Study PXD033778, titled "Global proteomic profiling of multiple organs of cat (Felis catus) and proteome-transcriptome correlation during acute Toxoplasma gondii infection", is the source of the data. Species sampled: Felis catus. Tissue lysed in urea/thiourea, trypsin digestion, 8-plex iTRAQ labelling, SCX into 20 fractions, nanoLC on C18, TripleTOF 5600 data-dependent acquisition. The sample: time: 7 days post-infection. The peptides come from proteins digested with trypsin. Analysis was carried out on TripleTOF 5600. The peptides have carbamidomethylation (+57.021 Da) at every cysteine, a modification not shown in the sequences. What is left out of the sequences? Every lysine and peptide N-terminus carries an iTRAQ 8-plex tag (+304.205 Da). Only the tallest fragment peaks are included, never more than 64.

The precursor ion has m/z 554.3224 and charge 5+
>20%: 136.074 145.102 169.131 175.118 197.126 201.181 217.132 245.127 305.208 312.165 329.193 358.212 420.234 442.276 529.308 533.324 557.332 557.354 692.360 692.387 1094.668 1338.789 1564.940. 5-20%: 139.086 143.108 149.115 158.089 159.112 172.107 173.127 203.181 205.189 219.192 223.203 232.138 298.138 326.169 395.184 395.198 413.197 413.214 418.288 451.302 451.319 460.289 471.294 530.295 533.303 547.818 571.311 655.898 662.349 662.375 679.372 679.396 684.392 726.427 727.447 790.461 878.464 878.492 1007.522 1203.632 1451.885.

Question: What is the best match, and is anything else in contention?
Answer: DLEKPFLLPVESVYSIPGR
Estimated confidence: 99%
Lower-ranked matches: none

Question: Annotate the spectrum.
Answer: y1 (175.118); y2 (232.138); y3 (329.193); y4 (442.276); y5 (529.308); y6 (692.360); y8 (878.464); y9 (1007.522); y11 (1203.632); b1 (420.234); b2 (533.324); b3 (662.375); b4 (1094.668); b6 (1338.789); b7 (1451.885); b7²⁺ (726.427); b8 (1564.940); y1-NH3 (158.089); y3-NH3 (312.165); internal PV-CO (169.131); internal PV (197.126); internal PF-CO (217.132); internal PF (245.127); internal PVE (326.169); internal PFL (358.212); internal PFLL (471.294); Y immonium (136.074)